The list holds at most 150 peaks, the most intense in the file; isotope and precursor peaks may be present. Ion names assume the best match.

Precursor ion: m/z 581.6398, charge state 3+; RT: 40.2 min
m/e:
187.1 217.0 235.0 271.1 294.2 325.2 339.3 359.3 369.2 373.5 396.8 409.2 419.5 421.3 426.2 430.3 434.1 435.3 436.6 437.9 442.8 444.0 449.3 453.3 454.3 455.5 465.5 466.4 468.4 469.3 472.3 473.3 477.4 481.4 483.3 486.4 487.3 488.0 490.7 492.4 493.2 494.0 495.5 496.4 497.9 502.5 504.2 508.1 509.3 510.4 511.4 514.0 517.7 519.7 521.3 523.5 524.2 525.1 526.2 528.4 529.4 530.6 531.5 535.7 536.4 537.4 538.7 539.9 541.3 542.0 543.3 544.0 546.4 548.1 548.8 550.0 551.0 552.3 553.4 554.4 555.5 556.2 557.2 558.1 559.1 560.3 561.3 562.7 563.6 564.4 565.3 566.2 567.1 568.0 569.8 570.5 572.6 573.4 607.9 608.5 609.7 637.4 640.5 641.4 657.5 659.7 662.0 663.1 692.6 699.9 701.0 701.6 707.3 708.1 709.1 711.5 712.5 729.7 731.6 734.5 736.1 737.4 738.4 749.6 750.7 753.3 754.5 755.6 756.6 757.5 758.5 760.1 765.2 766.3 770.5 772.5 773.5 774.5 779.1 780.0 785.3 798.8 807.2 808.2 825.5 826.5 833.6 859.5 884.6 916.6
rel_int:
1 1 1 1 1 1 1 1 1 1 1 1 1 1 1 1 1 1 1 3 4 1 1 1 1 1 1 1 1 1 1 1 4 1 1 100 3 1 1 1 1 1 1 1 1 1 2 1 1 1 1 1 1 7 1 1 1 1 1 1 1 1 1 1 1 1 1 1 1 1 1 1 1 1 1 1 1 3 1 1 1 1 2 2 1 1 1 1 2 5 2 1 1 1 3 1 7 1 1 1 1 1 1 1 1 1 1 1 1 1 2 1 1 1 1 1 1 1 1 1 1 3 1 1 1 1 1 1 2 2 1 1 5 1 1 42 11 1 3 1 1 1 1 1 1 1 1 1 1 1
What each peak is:
y6 737.4
y7++ 437.9
y8++ 486.4
y13++ 765.2
b7 772.5
y8-H2O++ 477.4
y6 13C 738.4
b7 13C 773.5
Peptide: TIQSVKDPHYNEALK, highly likely
PTMs: none; Precursor error: -1.3 ppm; Share of listed intensity explained: 57%; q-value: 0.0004; Protein: Uncharacterized protein (NWMN_0376, A0A0H3KAU7); Observed mass: 1741.898 Da

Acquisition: Derived from Staphylococcus aureus subsp. aureus str. Newman. Digestion was done with trypsin. Fragmentation method: CID. Expect fragment mass errors of up to 0.5 m/z.